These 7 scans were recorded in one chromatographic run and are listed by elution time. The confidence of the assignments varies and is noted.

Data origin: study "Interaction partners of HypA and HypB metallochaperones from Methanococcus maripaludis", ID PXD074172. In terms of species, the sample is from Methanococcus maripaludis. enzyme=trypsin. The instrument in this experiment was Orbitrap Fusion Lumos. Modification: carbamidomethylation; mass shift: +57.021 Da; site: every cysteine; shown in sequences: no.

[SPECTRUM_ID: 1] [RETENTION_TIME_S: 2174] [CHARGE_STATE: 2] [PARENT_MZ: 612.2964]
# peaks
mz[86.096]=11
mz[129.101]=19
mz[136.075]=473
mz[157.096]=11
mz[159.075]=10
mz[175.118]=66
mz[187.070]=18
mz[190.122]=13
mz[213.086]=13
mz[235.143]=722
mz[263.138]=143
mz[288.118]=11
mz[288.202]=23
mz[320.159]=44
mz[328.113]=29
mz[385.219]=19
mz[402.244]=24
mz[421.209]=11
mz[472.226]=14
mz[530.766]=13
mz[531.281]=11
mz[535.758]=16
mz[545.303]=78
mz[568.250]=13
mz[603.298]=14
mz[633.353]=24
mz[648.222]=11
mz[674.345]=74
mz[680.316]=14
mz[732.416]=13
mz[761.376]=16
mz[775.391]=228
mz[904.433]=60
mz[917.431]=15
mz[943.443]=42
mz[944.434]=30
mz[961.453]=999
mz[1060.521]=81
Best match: YVGETEE(me)NLR
ID confidence: 0.75
Alternatives: YVGETE(me)ENLR (0.15)
Ion assignments for the leading candidate:
ion	m/z
y8	961.453
a2	235.143
imm. Y	136.075
y6	775.391
b2	263.138
y9	1060.521
y4	545.303
y5	674.345
y1	175.118
y7	904.433
b3	320.159
y8-H2O	943.443
y8-NH3	944.434
y3	402.244
y2	288.202
y3-NH3	385.219
VG-CO internal	129.101
GE internal	187.070
y8-H2O^2	472.226
y9^2	530.766
imm. L/I	86.096
VG internal	157.096
GET internal	288.118
GE-CO internal	159.075

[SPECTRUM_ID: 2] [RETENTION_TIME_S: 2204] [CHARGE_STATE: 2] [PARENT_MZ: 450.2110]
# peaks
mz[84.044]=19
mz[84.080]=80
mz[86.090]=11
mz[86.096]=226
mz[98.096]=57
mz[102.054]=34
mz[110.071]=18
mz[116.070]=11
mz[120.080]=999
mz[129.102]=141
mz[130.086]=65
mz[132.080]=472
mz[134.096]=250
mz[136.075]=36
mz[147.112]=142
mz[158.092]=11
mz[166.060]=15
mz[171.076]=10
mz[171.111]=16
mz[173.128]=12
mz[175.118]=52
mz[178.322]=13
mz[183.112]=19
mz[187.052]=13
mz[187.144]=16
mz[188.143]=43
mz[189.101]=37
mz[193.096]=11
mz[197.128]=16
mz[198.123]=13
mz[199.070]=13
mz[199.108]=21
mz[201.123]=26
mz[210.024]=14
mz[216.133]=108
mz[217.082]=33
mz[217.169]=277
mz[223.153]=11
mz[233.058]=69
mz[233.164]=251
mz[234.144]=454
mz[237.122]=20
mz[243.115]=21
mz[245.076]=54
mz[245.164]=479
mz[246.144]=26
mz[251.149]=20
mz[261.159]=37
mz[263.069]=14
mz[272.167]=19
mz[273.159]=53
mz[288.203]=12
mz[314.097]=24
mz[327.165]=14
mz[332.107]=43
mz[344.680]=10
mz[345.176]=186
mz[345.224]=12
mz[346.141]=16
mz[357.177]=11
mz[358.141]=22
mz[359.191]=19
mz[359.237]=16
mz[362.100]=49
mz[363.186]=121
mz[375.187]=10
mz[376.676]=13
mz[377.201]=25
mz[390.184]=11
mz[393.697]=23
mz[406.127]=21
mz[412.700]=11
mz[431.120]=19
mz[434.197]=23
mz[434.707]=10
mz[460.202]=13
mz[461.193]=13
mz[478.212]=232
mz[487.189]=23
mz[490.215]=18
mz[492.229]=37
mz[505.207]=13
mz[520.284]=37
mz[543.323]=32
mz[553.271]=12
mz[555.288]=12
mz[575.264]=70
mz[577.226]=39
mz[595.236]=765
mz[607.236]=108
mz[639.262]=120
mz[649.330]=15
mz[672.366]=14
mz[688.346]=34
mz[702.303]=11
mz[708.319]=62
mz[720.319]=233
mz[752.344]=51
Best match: no reliable match

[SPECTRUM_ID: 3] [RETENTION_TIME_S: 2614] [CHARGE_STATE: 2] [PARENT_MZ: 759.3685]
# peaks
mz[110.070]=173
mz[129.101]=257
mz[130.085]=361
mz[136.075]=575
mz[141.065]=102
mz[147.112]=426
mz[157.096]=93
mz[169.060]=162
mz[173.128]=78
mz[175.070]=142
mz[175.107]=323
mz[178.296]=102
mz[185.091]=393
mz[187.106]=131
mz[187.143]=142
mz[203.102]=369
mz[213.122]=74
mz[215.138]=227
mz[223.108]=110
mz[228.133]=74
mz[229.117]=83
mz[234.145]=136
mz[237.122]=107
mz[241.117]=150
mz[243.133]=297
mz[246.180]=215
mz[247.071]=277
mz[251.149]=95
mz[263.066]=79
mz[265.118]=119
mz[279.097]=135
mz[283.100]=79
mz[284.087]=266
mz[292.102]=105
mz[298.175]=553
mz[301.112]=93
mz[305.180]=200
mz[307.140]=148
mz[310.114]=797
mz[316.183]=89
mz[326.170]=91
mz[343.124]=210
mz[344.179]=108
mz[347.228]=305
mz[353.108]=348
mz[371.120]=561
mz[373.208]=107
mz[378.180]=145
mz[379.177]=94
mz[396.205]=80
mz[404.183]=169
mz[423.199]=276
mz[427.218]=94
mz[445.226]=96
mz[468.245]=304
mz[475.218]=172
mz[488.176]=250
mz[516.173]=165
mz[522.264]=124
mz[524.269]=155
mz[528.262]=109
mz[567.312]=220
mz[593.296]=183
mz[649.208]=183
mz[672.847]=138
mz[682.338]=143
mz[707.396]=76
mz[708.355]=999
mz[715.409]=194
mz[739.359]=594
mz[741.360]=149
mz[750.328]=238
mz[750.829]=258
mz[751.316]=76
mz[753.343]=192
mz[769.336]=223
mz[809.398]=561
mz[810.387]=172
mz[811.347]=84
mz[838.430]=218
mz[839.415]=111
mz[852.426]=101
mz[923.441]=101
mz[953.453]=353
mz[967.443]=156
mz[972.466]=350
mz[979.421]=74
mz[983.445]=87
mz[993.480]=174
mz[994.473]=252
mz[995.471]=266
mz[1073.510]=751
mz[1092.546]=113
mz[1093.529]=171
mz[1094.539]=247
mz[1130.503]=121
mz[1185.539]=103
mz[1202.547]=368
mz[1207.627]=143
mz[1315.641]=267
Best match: TTLETYTPE(me)YASK
ID confidence: 0.90
Theoretical neutral mass: 1516.7297 Da
Precursor error: -4.8 ppm
Cleavages seen: 10 of 12
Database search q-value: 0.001
Ion assignments:
ion	m/z
y6	708.355
y9	1073.510
imm. Y	136.075
y7	809.398
b3-H2O	298.175
y1	147.112
b2-H2O	185.091
b2	203.102
y10	1202.547
y1-NH3	130.085
y8	972.466
a2	175.107
y4	468.245
y11	1315.641
y1-H2O	129.101
y3	305.180
y5-H2O	593.296
PE(me)YA internal	475.218
b7	810.387
PE(me)Y internal	404.183
y2	234.145
b5-H2O	528.262
TLE internal	344.179
y10-NH3	1185.539
b4	445.226
b4-H2O	427.218
TLE-H2O internal	326.170
b3	316.183
y7-H2O^2	396.205

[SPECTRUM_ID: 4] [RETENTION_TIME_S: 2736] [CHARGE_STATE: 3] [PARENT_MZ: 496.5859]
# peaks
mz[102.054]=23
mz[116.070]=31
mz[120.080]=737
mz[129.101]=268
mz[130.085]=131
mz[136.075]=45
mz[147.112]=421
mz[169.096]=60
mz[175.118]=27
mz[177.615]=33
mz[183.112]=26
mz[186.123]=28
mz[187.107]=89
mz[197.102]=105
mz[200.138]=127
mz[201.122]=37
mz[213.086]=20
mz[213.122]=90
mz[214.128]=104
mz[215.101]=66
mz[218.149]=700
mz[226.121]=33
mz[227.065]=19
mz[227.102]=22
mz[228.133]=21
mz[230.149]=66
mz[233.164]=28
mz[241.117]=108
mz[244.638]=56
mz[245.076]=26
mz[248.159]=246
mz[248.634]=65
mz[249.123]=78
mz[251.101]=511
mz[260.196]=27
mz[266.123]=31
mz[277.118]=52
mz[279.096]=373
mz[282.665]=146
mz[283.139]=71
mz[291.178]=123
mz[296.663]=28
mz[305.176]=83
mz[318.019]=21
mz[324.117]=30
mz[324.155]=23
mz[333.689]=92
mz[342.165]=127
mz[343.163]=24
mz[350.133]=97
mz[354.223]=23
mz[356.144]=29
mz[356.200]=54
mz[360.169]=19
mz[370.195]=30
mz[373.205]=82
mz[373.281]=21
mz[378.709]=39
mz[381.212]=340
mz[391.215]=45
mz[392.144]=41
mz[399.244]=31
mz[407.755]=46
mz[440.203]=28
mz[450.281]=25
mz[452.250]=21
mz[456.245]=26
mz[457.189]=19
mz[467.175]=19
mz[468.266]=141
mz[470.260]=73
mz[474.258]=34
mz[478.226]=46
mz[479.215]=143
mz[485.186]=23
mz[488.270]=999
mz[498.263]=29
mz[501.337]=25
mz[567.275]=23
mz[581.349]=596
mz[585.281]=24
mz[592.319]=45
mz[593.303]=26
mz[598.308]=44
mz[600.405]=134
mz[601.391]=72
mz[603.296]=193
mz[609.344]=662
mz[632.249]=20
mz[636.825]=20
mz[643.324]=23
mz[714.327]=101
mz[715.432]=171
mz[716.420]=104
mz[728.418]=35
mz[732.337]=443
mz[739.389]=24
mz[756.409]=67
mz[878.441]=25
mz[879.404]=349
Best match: GRPANIFEDPE(me)TK
ID confidence: 0.90
Theoretical neutral mass: 1486.7416 Da
Precursor error: -3.9 ppm
Cleavages seen: 9 of 12
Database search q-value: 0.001
Ion assignments:
ion	m/z
y4	488.270
imm. F	120.080
b6	609.344
a6	581.349
y6	732.337
y1	147.112
y7	879.404
y1-H2O	129.101
y2	248.159
y5	603.296
y1-NH3	130.085
NI-CO internal	200.138
PE(me)T internal	342.165
PE(me) internal	241.117
b2-NH3	197.102
b2	214.128
y6-H2O	714.327
PE(me)-CO internal	213.122
y3-H2O^2	187.107
b6^2	305.176
y3-H2O	373.205
FE-CO internal	249.123
y4-H2O	470.260
PAN internal	283.139
b7	756.409
y2-H2O	230.149
b5^2	248.634
PA internal	169.096
y4^2	244.638
FE internal	277.118
b6-NH3	592.319
y3	391.215
FED internal	392.144
b7^2	378.709
a7	728.418
y2-NH3^2	116.070
b7-NH3^2	370.195
DPE(me) internal	356.144
b6-NH3^2	296.663
y7^2	440.203
ED internal	245.076
y5-H2O	585.281
b7-NH3	739.389
imm. E	102.054
PE(me)T-H2O internal	324.155
EDPE(me) internal	485.186
NI internal	228.133
DP internal	213.086
DPE(me)T internal	457.189
ED-H2O internal	227.065

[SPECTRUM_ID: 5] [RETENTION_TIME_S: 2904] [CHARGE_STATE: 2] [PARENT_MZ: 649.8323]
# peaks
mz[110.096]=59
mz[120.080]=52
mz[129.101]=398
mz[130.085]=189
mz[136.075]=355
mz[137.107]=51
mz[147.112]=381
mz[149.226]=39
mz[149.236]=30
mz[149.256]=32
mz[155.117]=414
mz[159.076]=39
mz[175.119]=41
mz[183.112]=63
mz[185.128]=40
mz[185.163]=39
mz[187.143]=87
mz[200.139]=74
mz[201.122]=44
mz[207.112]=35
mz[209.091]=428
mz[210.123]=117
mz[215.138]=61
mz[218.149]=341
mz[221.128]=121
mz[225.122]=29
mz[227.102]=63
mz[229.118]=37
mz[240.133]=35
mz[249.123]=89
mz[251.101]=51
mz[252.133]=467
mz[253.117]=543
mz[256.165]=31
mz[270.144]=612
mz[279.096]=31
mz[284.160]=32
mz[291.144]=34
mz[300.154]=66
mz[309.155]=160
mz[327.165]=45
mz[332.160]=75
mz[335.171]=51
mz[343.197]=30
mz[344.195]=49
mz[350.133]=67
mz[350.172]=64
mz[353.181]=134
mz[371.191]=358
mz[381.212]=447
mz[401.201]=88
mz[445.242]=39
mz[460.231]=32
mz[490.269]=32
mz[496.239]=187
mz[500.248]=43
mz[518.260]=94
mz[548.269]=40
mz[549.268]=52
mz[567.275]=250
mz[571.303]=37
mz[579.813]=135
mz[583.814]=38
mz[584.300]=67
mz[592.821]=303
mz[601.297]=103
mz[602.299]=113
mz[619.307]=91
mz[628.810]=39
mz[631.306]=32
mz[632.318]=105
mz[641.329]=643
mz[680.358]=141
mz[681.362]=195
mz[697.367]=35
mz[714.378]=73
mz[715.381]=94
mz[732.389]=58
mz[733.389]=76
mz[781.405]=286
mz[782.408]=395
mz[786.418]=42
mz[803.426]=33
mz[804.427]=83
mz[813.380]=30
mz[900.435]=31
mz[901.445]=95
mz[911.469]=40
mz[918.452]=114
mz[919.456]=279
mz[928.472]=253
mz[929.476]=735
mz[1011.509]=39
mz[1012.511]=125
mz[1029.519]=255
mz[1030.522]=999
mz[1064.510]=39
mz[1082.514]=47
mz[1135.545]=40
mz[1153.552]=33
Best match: (+26)-DKTFTIADYAK
ID confidence: 0.85
Alternatives: something unlisted (0.15)
Theoretical neutral mass: 1297.6554 Da
Precursor error: -4.1 ppm
Cleavages seen: 9 of 10
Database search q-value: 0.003
Ion assignments:
ion	m/z
b2	270.144
b2-NH3	253.117
b2-H2O	252.133
y3	381.212
y1-H2O	129.101
y1	147.112
b3	371.191
imm. Y	136.075
y2	218.149
y7	781.405
y9	1029.519
y8	928.472
y5	567.275
y1-NH3	130.085
y4	496.239
y6	680.358
b3-H2O	353.181
TF-CO internal	221.128
b8	918.452
b5-H2O	601.297
b4	518.260
b5	619.307
TF internal	249.123
TIAD internal	401.201
TI-CO internal	187.143
TFT-H2O internal	332.160
y2-H2O	200.139
b6-H2O	714.378
ADY internal	350.133
IAD internal	300.154
TFT internal	350.172
TI internal	215.138
b6	732.389
y5-H2O	549.268
imm. F	120.080
DY-CO internal	251.101
y2-NH3	201.122
b4-H2O	500.248
IA internal	185.128
y9-H2O	1011.509
b7	803.426
DY internal	279.096
b8-H2O	900.435
a3	343.197

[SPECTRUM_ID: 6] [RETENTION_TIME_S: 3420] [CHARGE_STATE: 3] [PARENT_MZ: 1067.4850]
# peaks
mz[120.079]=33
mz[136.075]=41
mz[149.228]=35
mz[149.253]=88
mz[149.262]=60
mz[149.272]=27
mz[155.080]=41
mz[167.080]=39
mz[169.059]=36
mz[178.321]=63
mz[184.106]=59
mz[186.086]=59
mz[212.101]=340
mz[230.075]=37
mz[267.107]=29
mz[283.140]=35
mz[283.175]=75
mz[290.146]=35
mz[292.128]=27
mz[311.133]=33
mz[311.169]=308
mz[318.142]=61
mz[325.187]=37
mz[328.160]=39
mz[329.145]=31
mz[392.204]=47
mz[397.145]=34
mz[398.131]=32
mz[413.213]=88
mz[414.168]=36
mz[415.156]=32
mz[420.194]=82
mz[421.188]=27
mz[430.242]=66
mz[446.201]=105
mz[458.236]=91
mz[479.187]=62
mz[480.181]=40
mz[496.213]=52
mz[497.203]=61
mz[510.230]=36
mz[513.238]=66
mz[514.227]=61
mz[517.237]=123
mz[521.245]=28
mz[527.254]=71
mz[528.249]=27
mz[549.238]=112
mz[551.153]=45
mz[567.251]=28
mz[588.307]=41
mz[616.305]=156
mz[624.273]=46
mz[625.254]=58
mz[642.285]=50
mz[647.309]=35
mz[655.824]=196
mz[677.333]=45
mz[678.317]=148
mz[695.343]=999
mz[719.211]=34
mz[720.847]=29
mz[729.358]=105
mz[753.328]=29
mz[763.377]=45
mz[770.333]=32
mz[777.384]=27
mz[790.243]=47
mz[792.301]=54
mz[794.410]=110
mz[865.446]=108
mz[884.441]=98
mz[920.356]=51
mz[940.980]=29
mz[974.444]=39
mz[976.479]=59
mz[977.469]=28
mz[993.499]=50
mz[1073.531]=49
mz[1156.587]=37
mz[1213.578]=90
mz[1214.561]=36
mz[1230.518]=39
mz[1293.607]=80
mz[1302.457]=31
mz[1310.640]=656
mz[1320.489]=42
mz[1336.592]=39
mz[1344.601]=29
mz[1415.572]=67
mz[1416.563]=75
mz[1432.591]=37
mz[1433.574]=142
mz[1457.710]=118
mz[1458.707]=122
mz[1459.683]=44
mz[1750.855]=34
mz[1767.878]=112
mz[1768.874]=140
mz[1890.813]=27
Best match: GQNNVQ(deam)GACDM(ox)GALPNVFPGYQAVPANHEK
ID confidence: 0.45
Alternatives: GQN(deam)NVQGACDM(ox)GALPNVFPGYQAVPANHEK (0.30); GQNN(deam)VQGACDM(ox)GALPNVFPGYQAVPANHEK (0.20)
Ion assignments for the leading candidate:
ion	m/z
y6	695.343
y12	1310.640
PN internal	212.101
PNV internal	311.169
y12^2	655.824
PGYQAV internal	616.305
y6-NH3	678.317
b14	1433.574
y16 13C	1768.874
PGYQA internal	517.237
y13 13C	1458.707
y13	1457.710
y16	1767.878
PANHE internal	549.238
y7	794.410
y8	865.446
y13^2	729.358
PGYQ internal	446.201
y16^2	884.441
PNVF internal	458.236
y11	1213.578
y3	413.213
PANH internal	420.194
y12-NH3	1293.607
b14-H2O 13C	1416.563
y4	527.254
b14-H2O	1415.572
b5	513.238
PGY internal	318.142
b2	186.086
y9-NH3	976.479
PN-CO internal	184.106
b6-NH3	625.254
b5-NH3	496.213
y9	993.499
b6	642.285
b6-H2O	624.273
y6-H2O	677.333
b13	1320.489
imm. Y	136.075
PG internal	155.080
NNV internal	328.160
LPN internal	325.187
b4	414.168
b2-NH3	169.059
y4-NH3	510.230
PAN internal	283.140
y12-NH3^2	647.309
b4-NH3	397.145
y16-NH3	1750.855
imm. F	120.079
b8	770.333
y13-NH3^2	720.847
HE internal	267.107
y17^2	940.980
y25^2	1344.601
b18	1890.813
YQ internal	292.128
y7-NH3	777.384

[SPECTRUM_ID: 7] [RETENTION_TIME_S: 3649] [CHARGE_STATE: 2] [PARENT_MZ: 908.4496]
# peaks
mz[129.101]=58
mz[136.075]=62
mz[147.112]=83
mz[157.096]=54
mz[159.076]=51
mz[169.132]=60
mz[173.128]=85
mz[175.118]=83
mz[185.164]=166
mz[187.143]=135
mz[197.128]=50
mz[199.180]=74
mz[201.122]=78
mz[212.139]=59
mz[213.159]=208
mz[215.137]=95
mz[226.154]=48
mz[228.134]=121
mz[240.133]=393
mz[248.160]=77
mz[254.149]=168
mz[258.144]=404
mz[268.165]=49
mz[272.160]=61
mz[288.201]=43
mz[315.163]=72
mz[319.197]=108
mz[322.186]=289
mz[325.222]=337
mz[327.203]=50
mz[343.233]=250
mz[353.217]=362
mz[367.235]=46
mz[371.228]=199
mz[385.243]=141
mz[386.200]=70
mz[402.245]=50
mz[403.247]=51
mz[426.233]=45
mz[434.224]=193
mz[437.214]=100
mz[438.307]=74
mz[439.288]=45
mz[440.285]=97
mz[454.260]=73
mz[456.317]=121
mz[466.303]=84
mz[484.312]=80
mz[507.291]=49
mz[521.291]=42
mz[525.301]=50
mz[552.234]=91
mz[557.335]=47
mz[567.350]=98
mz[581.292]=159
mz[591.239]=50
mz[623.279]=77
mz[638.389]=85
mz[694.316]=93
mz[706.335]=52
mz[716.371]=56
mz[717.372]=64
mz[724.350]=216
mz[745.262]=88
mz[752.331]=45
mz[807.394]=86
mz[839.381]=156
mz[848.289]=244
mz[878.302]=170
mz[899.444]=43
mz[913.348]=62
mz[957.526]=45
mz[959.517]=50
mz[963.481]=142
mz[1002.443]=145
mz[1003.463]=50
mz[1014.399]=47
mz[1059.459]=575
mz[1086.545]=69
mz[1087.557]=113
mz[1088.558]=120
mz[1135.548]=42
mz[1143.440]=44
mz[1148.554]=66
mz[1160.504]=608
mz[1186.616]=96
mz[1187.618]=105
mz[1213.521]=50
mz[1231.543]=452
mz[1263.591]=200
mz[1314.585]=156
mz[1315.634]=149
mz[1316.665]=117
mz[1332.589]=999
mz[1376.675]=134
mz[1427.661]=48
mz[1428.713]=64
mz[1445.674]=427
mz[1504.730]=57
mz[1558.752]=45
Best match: VGTIITATGYDE(me)FDATK
ID confidence: 0.90
Theoretical neutral mass: 1814.8938 Da
Precursor error: -5.0 ppm
Cleavages seen: 15 of 16
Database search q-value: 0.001
Ion assignments:
ion	m/z
y12	1332.589
y10	1160.504
y9	1059.459
y11	1231.543
y13	1445.674
b3	258.144
b3-H2O	240.133
b4-H2O	353.217
a4	343.233
y6	724.350
b4	371.228
y4	434.224
GTI-H2O internal	254.149
y5	581.292
y7	839.381
y12-H2O	1314.585
y8	1002.443
GTII internal	385.243
TI-CO internal	187.143
a5	456.317
y3	319.197
b6-H2O	567.350
TI internal	215.137
b7-H2O	638.389
b5-H2O	466.303
y1	147.112
b5	484.312
y2	248.160
imm. Y	136.075
GTI internal	272.160
a2	129.101
b2	157.096
y6-H2O	706.335
GT internal	159.076
b10-H2O	959.517
TI-H2O internal	197.128
y13-H2O	1427.661
y14	1558.752
precursor-H2O^2	899.444